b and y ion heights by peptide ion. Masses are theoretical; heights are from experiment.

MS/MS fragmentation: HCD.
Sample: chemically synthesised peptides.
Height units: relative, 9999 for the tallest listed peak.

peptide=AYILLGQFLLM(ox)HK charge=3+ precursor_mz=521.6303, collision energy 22
[235.108, 3000] b2+
[348.192, 1000] b3+
[431.207, 100] y3+
[461.276, 400] b4+
[495.266, 1500] y8++
[544.291, 200] y4+
[551.807, 2800] y9++
[574.360, 200] b5+
[608.350, 5600] y10++
[657.375, 200] y5+
[664.892, 9999] y11++
[746.423, 500] y12++
[804.444, 200] y6+
[989.524, 200] y8+

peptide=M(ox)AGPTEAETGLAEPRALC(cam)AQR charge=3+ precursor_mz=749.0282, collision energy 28
[175.119, 500] y1+
[219.080, 5297] b2+
[276.101, 1899] b3+
[474.202, 300] b5+
[486.264, 2400] y8++
[550.785, 300] y9++
[586.304, 400] y10++
[603.244, 200] b6+
[642.846, 400] y11++
[671.356, 1800] y12++
[718.366, 200] y6+
[721.880, 3300] y13++
[786.402, 3899] y14++
[821.920, 7597] y15++
[886.441, 4299] y16++
[936.965, 2400] y17++
[971.520, 600] y8+
[985.492, 9999] y18++
[1014.002, 8598] y19++
[1049.521, 1600] y20++

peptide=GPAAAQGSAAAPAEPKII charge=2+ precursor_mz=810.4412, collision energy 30
[155.081, 1899] b2+
[226.119, 5200] b3+
[245.186, 500] y2+
[297.156, 5000] b4+
[368.193, 4799] b5+
[373.281, 600] y3+
[470.334, 9999] y4+
[496.251, 2199] b6+
[553.273, 700] b7+
[599.376, 700] y5+
[626.848, 200] y13++
[640.305, 600] b8+
[670.413, 200] y6+
[697.886, 100] y15++
[711.342, 800] b9+
[744.894, 1100] b17++
[767.466, 7699] y7+
[781.930, 100] y17++
[782.379, 1400] b10+
[838.503, 2199] y8+
[853.416, 2700] b11+
[909.540, 1500] y9+
[950.469, 100] b12+
[980.578, 1300] y10+
[1021.506, 300] b13+
[1067.609, 1100] y11+
[1124.631, 4799] y12+
[1150.549, 1999] b14+
[1252.690, 2300] y13+
[1323.727, 2400] y14+
[1394.764, 700] y15+
[1465.801, 500] y16+